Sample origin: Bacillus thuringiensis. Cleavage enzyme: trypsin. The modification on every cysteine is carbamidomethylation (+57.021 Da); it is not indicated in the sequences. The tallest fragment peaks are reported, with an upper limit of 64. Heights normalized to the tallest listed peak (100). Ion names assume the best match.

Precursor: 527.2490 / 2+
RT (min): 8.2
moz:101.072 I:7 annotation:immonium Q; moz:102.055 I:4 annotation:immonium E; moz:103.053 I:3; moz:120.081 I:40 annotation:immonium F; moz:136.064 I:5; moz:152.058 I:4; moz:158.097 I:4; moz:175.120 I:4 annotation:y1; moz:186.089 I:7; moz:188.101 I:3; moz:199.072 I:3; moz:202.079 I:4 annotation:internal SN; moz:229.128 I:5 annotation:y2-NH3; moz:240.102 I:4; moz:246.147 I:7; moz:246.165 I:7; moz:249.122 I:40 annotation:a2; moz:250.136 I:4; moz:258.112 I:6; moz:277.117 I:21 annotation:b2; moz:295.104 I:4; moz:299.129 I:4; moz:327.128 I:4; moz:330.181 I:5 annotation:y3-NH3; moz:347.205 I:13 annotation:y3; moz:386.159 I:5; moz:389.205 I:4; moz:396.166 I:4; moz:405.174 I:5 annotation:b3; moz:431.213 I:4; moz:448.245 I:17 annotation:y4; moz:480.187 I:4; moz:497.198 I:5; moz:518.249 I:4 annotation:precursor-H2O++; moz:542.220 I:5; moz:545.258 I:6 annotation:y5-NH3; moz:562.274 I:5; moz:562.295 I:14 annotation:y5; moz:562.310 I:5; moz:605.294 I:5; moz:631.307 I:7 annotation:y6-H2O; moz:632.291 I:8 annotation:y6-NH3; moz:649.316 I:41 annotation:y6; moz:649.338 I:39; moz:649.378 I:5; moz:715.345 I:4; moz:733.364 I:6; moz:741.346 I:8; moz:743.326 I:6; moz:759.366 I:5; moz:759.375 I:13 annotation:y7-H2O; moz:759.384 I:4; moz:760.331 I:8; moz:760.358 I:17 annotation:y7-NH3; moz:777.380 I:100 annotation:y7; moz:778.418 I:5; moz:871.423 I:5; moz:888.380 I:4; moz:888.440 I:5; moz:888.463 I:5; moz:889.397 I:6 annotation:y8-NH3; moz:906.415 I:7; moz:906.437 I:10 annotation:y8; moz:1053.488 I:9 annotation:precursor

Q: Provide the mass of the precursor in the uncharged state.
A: Evaluating 2 × (m/z − 1.00728) gives 1052.483 Da.

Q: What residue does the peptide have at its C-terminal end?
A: Residue: arginine (R).

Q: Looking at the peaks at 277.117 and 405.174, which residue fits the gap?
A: With a residue mass of 128.059, glutamine (Q) matches the gap of 128.057.

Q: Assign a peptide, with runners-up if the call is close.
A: FEQSNTTAR
Match confidence: 99%